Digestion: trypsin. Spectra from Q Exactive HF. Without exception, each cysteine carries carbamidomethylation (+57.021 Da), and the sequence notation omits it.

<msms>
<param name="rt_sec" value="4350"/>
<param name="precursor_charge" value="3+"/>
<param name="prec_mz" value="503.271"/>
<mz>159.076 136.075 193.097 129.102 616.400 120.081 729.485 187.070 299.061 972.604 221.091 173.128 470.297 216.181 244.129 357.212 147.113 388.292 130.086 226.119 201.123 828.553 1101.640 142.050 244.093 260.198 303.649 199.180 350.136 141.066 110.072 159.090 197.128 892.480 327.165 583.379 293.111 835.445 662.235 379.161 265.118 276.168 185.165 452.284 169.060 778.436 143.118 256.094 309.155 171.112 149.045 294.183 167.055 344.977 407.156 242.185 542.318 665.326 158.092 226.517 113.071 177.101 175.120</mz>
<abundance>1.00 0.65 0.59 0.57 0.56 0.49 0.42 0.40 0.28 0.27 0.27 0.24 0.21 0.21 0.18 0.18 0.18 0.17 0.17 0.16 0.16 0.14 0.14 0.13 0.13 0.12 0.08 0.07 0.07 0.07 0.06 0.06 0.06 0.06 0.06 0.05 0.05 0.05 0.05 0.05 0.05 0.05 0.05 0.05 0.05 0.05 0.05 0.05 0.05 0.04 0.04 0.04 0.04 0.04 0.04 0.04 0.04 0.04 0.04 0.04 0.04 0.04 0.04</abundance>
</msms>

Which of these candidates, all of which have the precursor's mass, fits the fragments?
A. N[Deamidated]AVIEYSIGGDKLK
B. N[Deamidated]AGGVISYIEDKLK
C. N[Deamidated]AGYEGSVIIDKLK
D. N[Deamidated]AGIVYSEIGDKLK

(C)
Matches (b and y ions) = 4 for A, 5 for B, 11 for C and 5 for D.

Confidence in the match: strong
Ions assigned: 159.076 a2 | 136.075 Imm-Y | 193.097 int GY-CO | 129.102 y1-H2O | 616.400 y5 | 729.485 y6 | 187.070 b2 | 972.604 y9 | 221.091 int GY | 470.297 int IIDK | 244.129 int DK | 357.212 int IDK | 147.113 y1 | 388.292 y3 | 130.086 y1-NH3 | 828.553 y7 | 1101.640 y10 | 244.093 b3 | 260.198 y2 | 350.136 int GYE | 293.111 int YE | 662.235 b7-H2O | 379.161 a4 | 265.118 int YE-CO | 169.060 b2-H2O | 407.156 b4 | 242.185 y2-H2O | 542.318 y10-H2O(2+)